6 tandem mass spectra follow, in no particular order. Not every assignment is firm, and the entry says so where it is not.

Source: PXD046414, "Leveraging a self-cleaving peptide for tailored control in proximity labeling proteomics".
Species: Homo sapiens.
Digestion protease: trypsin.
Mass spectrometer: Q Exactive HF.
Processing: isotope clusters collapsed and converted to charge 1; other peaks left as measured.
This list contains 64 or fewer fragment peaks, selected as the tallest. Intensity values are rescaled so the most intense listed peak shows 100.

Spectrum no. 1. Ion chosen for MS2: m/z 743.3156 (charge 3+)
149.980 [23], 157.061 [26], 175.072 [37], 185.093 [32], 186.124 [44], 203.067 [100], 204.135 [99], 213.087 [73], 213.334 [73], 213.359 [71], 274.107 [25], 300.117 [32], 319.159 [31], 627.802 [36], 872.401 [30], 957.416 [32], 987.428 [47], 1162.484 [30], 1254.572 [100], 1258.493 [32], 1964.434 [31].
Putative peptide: SDAPDSTGDQPGLHQDNSSN[+0.9840]GK
Conf.: good
Other candidates: none close
Annotation: 204.135 [y2], 319.159 [y3], 987.428 [y9], 1254.572 [y12], 203.067 [b2], 274.107 [b3], 186.124 [y2-H2O], 175.072 [a2], 185.093 [int PD-CO], 213.087 [int PD], 300.117 [int PDS]

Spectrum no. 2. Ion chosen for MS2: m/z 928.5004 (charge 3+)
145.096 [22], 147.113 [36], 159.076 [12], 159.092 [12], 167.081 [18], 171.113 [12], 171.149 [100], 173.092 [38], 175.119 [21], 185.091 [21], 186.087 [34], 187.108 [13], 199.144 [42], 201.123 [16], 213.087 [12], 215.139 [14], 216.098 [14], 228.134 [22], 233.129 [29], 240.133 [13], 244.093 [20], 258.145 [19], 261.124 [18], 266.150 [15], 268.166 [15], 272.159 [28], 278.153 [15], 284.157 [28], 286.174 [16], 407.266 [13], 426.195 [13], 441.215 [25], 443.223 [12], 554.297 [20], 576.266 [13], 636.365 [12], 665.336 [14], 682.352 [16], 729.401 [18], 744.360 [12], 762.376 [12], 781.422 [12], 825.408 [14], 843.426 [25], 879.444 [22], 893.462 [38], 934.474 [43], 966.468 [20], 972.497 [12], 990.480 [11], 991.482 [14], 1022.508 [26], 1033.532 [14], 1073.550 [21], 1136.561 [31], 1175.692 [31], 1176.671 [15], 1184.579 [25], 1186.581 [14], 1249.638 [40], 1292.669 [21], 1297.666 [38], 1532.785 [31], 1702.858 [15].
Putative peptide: VVSAGNLLSHVGHTILGMNTVQLYMK selected as M+1
Conf.: good
Other candidates: none close
Annotation: 147.113 [y1], 278.153 [y2], 441.215 [y3], 554.297 [y4], 682.352 [y5], 781.422 [y6], 1184.579 [y10], 1297.666 [y11], 1292.669 [y24 2+], 199.144 [b2], 286.174 [b3], 261.124 [y2-NH3], 665.336 [y5-NH3], 268.166 [b3-H2O], 171.149 [a2], 216.098 [int SAG], 240.133 [int VSA-H2O], 258.145 [int VSA], 443.223 [int NTVQ]

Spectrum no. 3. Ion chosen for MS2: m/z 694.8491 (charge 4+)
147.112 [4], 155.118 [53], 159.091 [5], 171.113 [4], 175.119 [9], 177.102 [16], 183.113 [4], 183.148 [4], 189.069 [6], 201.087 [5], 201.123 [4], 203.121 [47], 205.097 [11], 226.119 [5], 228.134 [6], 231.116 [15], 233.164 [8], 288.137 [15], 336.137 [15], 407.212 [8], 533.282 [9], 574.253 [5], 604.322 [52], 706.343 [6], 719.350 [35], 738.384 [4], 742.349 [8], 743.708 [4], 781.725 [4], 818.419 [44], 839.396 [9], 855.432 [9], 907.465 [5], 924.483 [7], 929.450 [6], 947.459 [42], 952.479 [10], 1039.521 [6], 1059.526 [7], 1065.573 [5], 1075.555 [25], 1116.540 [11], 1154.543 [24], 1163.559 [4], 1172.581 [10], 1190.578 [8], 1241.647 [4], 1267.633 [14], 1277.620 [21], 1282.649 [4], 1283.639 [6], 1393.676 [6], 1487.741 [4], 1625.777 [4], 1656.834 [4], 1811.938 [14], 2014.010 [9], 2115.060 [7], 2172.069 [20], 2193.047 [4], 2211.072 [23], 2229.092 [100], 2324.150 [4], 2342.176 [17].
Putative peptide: no confident match

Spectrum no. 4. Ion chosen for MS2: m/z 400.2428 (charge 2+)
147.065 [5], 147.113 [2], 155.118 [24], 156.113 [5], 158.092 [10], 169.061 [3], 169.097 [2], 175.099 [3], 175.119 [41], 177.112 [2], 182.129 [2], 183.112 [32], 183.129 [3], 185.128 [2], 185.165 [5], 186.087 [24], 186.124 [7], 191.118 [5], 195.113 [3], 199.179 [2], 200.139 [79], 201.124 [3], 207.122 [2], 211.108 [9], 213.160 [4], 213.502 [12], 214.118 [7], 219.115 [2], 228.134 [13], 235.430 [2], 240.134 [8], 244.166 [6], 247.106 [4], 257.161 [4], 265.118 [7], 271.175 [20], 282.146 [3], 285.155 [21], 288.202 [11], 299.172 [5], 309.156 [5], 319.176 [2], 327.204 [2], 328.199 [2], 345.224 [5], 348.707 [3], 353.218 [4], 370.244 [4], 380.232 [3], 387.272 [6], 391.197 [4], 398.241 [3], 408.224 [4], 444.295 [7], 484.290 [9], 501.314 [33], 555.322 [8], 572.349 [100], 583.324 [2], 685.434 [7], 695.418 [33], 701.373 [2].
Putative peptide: NLANVIR
Conf.: firm
Other candidates: none close
Annotation: 175.119 [y1], 288.202 [y2], 387.272 [y3], 501.314 [y4], 572.349 [y5], 685.434 [y6], 228.134 [b2], 299.172 [b3], 158.092 [y1-NH3], 370.244 [y3-NH3], 484.290 [y4-NH3], 555.322 [y5-NH3], 211.108 [b2-NH3], 282.146 [b3-NH3], 200.139 [a2], 271.175 [a3], 185.128 [int LA], 185.165 [int VI-CO], 186.087 [int AN], 186.124 [int NV-CO], 213.160 [int VI], 214.118 [int NV], 285.155 [int ANV], 327.204 [int NVI], 398.241 [int LANV]

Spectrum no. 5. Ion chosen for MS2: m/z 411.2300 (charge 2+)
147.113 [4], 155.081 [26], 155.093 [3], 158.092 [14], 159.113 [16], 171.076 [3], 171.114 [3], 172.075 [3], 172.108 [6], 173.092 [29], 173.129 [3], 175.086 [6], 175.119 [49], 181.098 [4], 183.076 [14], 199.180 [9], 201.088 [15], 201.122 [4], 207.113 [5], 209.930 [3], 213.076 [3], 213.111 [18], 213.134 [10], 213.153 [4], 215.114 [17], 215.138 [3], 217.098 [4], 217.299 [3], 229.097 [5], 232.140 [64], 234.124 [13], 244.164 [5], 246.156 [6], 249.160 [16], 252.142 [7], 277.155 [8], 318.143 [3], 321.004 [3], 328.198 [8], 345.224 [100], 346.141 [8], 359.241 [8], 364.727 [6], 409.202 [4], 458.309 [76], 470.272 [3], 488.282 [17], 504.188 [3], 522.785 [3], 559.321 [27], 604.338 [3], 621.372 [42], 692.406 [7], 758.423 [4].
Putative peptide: EAYLIGR
Conf.: firm
Other candidates: none close
Annotation: 175.119 [y1], 232.140 [y2], 345.224 [y3], 458.309 [y4], 621.372 [y5], 692.406 [y6], 201.088 [b2], 158.092 [y1-NH3], 215.114 [y2-NH3], 328.198 [y3-NH3], 183.076 [b2-H2O], 346.141 [b3-H2O], 173.092 [a2], 171.114 [int IG], 249.160 [int YL-CO], 277.155 [int YL]

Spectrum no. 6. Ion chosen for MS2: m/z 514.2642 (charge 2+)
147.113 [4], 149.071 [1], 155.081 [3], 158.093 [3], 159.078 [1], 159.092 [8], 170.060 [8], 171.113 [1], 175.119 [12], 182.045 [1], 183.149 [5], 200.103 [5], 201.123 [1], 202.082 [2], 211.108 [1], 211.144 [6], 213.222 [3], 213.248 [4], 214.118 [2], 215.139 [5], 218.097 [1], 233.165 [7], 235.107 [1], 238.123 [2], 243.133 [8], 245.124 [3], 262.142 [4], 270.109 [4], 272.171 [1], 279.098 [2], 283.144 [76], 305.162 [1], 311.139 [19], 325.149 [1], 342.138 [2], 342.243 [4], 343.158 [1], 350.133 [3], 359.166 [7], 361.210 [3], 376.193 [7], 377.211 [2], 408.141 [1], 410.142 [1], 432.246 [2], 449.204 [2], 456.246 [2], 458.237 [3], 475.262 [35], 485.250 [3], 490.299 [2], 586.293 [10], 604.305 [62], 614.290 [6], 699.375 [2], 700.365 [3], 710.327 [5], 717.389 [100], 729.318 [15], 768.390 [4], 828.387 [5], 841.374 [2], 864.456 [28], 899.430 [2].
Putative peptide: YFIEVNSR
Conf.: firm
Other candidates: none close
Annotation: 175.119 [y1], 376.193 [y3], 475.262 [y4], 604.305 [y5], 717.389 [y6], 864.456 [y7], 311.139 [b2], 158.093 [y1-NH3], 245.124 [y2-NH3], 359.166 [y3-NH3], 458.237 [y4-NH3], 586.293 [y5-H2O], 699.375 [y6-H2O], 700.365 [y6-NH3], 283.144 [a2], 202.082 [int NS], 214.118 [int VN], 215.139 [int IE-CO], 243.133 [int IE], 325.149 [int EVN-H2O], 343.158 [int EVN], 456.246 [int IEVN]